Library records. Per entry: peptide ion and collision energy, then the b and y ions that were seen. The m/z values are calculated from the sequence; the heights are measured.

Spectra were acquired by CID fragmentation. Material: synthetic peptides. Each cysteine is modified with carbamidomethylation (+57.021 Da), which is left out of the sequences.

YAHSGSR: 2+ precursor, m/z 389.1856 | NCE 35
```
614.300:3 y6
603.252:1 b6
543.263:19 y5
516.220:1 b5
459.199:4 b4
406.204:31 y4
372.167:25 b3
319.172:9 y3
307.654:12 y6^2+
302.130:1 b6^2+
272.135:100 y5^2+
262.151:1 y2
258.614:2 b5^2+
235.108:6 b2
230.103:1 b4^2+
175.119:3 y1
```

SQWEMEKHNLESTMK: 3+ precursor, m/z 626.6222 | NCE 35
```
1499.658:1 b12
1347.640:1 y11
1216.599:1 y10
1087.556:1 y9
1056.457:1 b8
959.461:4 y8
919.398:1 b7
866.377:5 b14^2+
831.884:100 y13^2+
822.403:5 y7
800.857:2 b13^2+
791.303:2 b6
750.333:2 b12^2+
738.845:17 y12^2+
708.360:4 y6
706.817:2 b11^2+
674.323:12 y11^2+
662.260:1 b5
642.296:1 b10^2+
608.803:37 y10^2+
595.276:6 y5
585.753:7 b9^2+
544.282:8 y9^2+
531.220:2 b4
528.732:2 b8^2+
480.234:7 y8^2+
466.233:2 y4
460.203:1 b7^2+
411.705:1 y7^2+
402.177:2 b3
379.201:1 y3
298.141:1 y5^2+
278.153:1 y2
216.098:6 b2
190.104:1 y3^2+
```

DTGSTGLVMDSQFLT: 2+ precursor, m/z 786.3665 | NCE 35
```
1452.667:5 b14
1355.651:2 y13
1339.583:85 b13
1298.630:1 y12
1211.598:8 y11
1192.515:37 b12
1110.550:11 y10
1064.456:12 b11
1053.529:5 y9
977.424:33 b10
940.444:70 y8
862.398:57 b9
841.376:100 y7
731.357:88 b8
710.336:73 y6
632.289:62 b7
595.309:19 y5
519.205:4 b6
508.277:8 y4
462.183:8 b5
380.218:11 y3
361.135:8 b4
233.150:4 y2
```

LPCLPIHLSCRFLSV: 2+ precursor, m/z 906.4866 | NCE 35
```
1607.855:1 b13
1601.829:7 y13
1494.771:1 b12
1441.798:27 y12
1347.702:1 b11
1328.714:100 y11
1231.662:8 y10
1191.601:3 b10
1118.578:40 y9
1031.571:7 b9
981.519:27 y8
944.539:23 b8
868.435:43 y7
849.945:65 y14^2+
847.947:38 b14^2+
831.455:24 b7
804.431:90 b13^2+
801.418:55 y13^2+
781.403:11 y6
747.889:33 b12^2+
721.403:30 y12^2+
694.396:11 b6
674.355:8 b11^2+
664.861:9 y11^2+
621.372:8 y5
616.334:2 y10^2+
596.304:1 b10^2+
581.312:5 b5
559.792:6 y9^2+
516.289:1 b9^2+
491.263:1 y8^2+
484.259:16 b4
465.271:1 y4
434.721:1 y7^2+
416.231:1 b7^2+
371.175:26 b3
318.202:1 y3
```

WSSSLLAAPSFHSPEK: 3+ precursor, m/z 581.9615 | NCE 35
```
1183.611:1 y11
1070.526:1 y10
1000.510:1 b10
999.489:2 y9
928.452:14 y8
831.400:1 y7
816.425:2 b8
799.386:10 b15^2+
779.399:44 y15^2+
745.388:1 b7
744.367:1 y6
735.883:100 y14^2+
734.865:1 b14^2+
692.367:21 y13^2+
686.338:1 b13^2+
674.351:1 b6
648.851:8 y12^2+
642.822:2 b12^2+
597.299:2 y5
592.309:35 y11^2+
561.267:4 b5
535.767:50 y10^2+
500.248:26 y9^2+
464.730:29 y8^2+
460.240:4 y4
448.183:1 b4
416.203:1 y7^2+
373.208:3 y3
372.687:1 y6^2+
361.151:1 b3
299.153:1 y5^2+
276.155:1 y2
274.119:8 b2
187.108:1 y3^2+
```

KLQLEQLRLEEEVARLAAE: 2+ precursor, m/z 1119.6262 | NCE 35
```
1997.066:1 y17
1869.008:1 y16
1836.034:1 b15
1755.924:1 y15
1679.933:6 b14
1626.881:5 y14
1608.896:7 b13
1509.827:29 b12
1498.822:2 y13
1385.738:3 y12
1380.785:37 b11
1251.742:39 b10
1229.637:27 y11
1122.699:10 b9
1055.579:100 y18^2+
1046.100:63 b18^2+
1010.581:40 b17^2+
1009.615:18 b8
999.037:7 y17^2+
987.511:44 y9
975.063:9 b16^2+
935.007:11 y16^2+
918.521:43 b15^2+
878.465:5 y15^2+
858.468:46 y8
853.514:7 b7
840.470:20 b14^2+
813.944:16 y14^2+
804.951:20 b13^2+
755.417:8 b12^2+
749.915:3 y13^2+
740.430:4 b6
729.425:38 y7
693.373:2 y12^2+
630.357:7 y6
626.375:2 b10^2+
615.322:1 y11^2+
612.372:8 b5
561.853:1 b9^2+
559.320:6 y5
494.259:2 y9^2+
483.329:4 b4
403.219:1 y4
370.245:2 b3
```

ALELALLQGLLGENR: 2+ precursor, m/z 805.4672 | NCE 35
```
1435.816:3 b14
1425.806:1 y13
1321.773:14 b13
1296.763:1 y12
1192.730:16 b12
1183.679:3 y11
1135.708:88 b11
1112.642:10 y10
1022.624:41 b10
999.558:18 y9
909.540:15 b9
886.474:32 y8
852.519:30 b8
769.949:1 y14^2+
758.416:67 y7
724.460:38 b7
713.407:2 y13^2+
701.394:12 y6
648.885:1 y12^2+
611.376:22 b6
592.343:1 y11^2+
588.310:35 y5
498.292:7 b5
475.226:100 y4
427.255:2 b4
418.204:13 y3
379.711:1 y7^2+
314.171:1 b3
289.162:14 y2
```

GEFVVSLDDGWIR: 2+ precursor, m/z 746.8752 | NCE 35
```
1318.631:7 b12
1306.679:1 y11
1205.547:8 b11
1159.611:8 y10
1060.542:51 y9
1019.468:5 b10
962.447:47 b9
961.474:100 y8
874.442:25 y7
847.420:6 b8
761.358:51 y6
732.393:18 b7
718.364:8 y12^2+
653.843:13 y11^2+
646.331:11 y5
619.309:12 b6
580.309:2 y10^2+
532.277:33 b5
531.304:11 y4
530.775:1 y9^2+
481.241:1 y8^2+
474.282:8 y3
437.725:1 y7^2+
433.208:23 b4
381.182:1 y6^2+
334.140:13 b3
288.203:9 y2
```

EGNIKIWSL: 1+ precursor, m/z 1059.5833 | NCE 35
```
930.541:9 y8
928.489:58 b8
873.519:2 y7
841.457:89 b7
759.476:5 y6
655.377:100 b6
646.392:21 y5
542.293:15 b5
518.297:1 y4
414.198:14 b4
405.213:3 y3
301.114:4 b3
```

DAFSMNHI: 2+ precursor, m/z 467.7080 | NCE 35
```
819.382:1 y7
803.314:5 b7
748.345:70 y6
666.255:6 b6
601.276:100 y5
552.212:6 b5
514.244:27 y4
421.172:13 b4
410.195:3 y7^2+
402.161:10 b7^2+
383.204:15 y3
374.676:71 y6^2+
334.140:28 b3
301.142:1 y5^2+
269.161:3 y2
257.626:1 y4^2+
187.071:22 b2
132.102:1 y1
```

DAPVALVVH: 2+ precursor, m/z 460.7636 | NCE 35
```
765.451:1 b8
734.456:5 y7
666.382:1 b7
637.403:2 y6
567.314:2 b6
538.335:4 y5
467.298:2 y4
454.230:1 b5
403.250:1 y8^2+
383.193:2 b4
367.732:100 y7^2+
354.214:3 y3
284.124:1 b3
255.145:1 y2
234.152:1 y4^2+
187.071:2 b2
156.077:1 y1
```

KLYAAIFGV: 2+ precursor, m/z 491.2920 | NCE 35
```
864.498:29 b8
853.482:1 y8
807.476:62 b7
740.398:7 y7
660.408:100 b6
577.334:10 y6
547.324:55 b5
506.297:11 y5
476.287:19 b4
435.260:48 y4
432.753:29 b8^2+
405.250:13 b3
404.242:6 b7^2+
330.708:1 b6^2+
322.176:80 y3
242.186:3 b2
175.108:20 y2
```

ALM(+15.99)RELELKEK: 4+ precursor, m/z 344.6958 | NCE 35
```
972.518:1 b8
759.461:1 y6
730.392:1 b6
646.377:1 y5
617.308:1 b5
615.332:1 b10^2+
596.324:1 y9^2+
550.810:1 b9^2+
517.334:2 y4
488.265:1 b4
486.763:1 b8^2+
444.755:1 y7^2+
435.580:46 y10^3+
430.221:8 b7^2+
410.557:1 b10^3+
404.250:2 y3
397.885:100 y9^3+
380.234:3 y6^2+
367.543:1 b9^3+
365.699:1 b6^2+
348.873:1 y8^3+
332.164:1 b3
323.692:1 y5^2+
309.157:1 b5^2+
296.839:1 y7^3+
276.155:1 y2
259.171:23 y4^2+
244.636:1 b4^2+
216.131:1 y5^3+
202.629:1 y3^2+
185.128:10 b2
173.116:1 y4^3+
147.113:1 y1
138.581:1 y2^2+
```